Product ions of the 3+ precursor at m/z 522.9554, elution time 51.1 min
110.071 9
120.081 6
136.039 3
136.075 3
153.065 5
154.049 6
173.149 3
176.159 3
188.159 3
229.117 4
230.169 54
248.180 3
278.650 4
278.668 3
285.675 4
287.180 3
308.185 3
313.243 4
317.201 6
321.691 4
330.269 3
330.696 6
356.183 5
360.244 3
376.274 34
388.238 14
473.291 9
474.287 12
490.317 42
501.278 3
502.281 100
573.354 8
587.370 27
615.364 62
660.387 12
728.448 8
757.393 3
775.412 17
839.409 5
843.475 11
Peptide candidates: {"[TMT6plex]-SANILDSM[Oxidation]NK[TMT6plex]": "very high"}
Chemical formula: C60[13C]8H117N15[15N]2O22S; Calculated mass: 1565.8489 Da; Intensity explained: 82%; Bond coverage: 8 of 9; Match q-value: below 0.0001; Protein match: WD repeat and HMG-box DNA-binding protein 1 (Wdhd1, P59328); Residues: 923-932; Measured neutral mass: 1565.844 Da
Peak labels:
y(1)+ 376.274
y(2)+ 490.317
y(5)+ 839.409
b(1)+ 317.201
b(2)+ 388.238
b(3)+ 502.281
b(4)+ 615.364
b(5)+ 728.448
b(6)+ 843.475
y(2)-NH3+ 473.291
y(3)-CH4SO+ 573.354
y(4)-CH4SO+ 660.387
y(5)-CH4SO+ 775.412
a(2)+ 360.244
a(3)+ 474.287
a(4)+ 587.370
int(LD) 229.117
cleaved tag 230.169

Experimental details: The sample was obtained from Mus musculus. Streptavidin pull-down of p110δ-AviTag or control from lysates; in-gel trypsin digestion; TMT10plex labelling; high-pH reversed-phase fractionation; nLC-MS/MS on Q Exactive Plus with HCD. Protease for the digest: trypsin. Measured on Q Exactive Plus (HCD).